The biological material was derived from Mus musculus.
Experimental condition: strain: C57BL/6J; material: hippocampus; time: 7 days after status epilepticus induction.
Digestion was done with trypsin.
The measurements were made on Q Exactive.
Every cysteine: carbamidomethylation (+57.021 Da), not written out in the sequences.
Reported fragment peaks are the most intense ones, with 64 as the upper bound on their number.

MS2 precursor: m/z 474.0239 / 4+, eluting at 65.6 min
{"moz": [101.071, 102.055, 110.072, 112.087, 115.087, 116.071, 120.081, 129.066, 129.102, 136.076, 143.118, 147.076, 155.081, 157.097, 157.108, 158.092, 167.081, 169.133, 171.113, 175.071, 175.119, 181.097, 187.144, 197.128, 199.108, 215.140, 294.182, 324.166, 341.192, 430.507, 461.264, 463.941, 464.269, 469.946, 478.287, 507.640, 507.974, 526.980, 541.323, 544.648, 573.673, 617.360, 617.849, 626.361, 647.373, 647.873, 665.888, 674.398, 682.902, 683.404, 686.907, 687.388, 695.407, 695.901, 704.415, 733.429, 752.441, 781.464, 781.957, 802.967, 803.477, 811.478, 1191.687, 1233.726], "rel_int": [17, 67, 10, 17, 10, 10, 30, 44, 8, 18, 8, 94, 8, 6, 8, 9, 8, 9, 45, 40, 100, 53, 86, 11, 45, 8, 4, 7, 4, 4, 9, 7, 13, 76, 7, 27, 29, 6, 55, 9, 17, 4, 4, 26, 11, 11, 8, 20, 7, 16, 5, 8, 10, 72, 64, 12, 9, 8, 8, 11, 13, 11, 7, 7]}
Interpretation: SSPTIPSRLYSLLFRR - 0.90
Modifications: none | Formula: C86H141N25O23 | Intensity explained: 71% | Cleavages seen: 6 of 15 | Protein's organism: Mus musculus | Measured neutral mass: 1892.066 Da | Stretches of unproven order: P6-L13, F14-R15
Fragment annotation:
175.119  y1
478.287  y3
704.415  y11^2+
469.946  y11^3+
507.640  y12^3+
811.478  y13^2+
541.323  y13^3+
573.673  y14^3+
430.507  y14^4+
175.071  b2
157.108  y1-18
158.092  y1-17
461.264  y3-17
647.373  y10-17^2+
695.407  y11-18^2+
695.901  y11-17^2+
752.441  y12-17^2+
802.967  y13-17^2+
147.076  a2
171.113  internal-PT-28
181.097  internal-PT-18
187.144  internal-TI-28
197.128  internal-TI-18
199.108  internal-PT
215.140  internal-TI
341.192  internal-PSR
112.087  imm R-17
120.081  imm F
136.076  imm Y
507.974  y12^3+ isotope
647.873  y10-17^2+ isotope